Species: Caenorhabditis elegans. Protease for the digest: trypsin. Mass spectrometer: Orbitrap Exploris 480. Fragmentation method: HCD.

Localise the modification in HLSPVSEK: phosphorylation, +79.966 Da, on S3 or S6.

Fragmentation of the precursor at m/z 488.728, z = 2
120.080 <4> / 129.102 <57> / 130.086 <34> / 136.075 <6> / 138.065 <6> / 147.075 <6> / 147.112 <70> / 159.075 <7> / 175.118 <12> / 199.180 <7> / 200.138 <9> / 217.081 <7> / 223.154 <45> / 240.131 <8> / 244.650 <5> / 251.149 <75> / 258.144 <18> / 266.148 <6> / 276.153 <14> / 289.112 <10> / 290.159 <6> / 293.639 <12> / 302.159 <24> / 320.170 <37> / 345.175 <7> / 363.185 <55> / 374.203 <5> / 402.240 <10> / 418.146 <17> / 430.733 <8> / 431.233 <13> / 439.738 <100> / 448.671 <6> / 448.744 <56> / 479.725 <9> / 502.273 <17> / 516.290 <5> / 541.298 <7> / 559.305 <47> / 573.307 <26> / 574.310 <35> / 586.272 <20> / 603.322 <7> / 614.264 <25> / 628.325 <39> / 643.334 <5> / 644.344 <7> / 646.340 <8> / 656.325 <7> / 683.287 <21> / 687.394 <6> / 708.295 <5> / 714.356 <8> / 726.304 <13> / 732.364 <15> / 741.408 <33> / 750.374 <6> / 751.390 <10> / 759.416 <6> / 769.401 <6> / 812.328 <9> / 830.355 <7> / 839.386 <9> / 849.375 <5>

HLS(+79.97)PVSEK, modified at S3. y3 at 363.185, y5 at 559.305 and b5 at 614.264 will fit S3 but will not fit S6.

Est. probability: 99%
Annotated peaks: [(439.738, "precursor-98(2+)"), (251.149, "b2"), (147.112, "y1"), (129.102, "y1-18"), (363.185, "y3"), (559.305, "y5"), (223.154, "a2"), (628.325, "y6-98"), (320.170, "b3-98"), (130.086, "y1-17"), (741.408, "y7-98"), (614.264, "b5"), (683.287, "b6-18"), (586.272, "a5"), (258.144, "y2-18"), (418.146, "b3"), (732.364, "b7-98"), (276.153, "y2"), (726.304, "y6"), (839.386, "y7"), (479.725, "precursor-18(2+)"), (812.328, "b7-18"), (345.175, "y3-18"), (603.322, "b6-98"), (217.081, "internal SE"), (541.298, "y5-18"), (708.295, "y6-18"), (516.290, "b5-98")]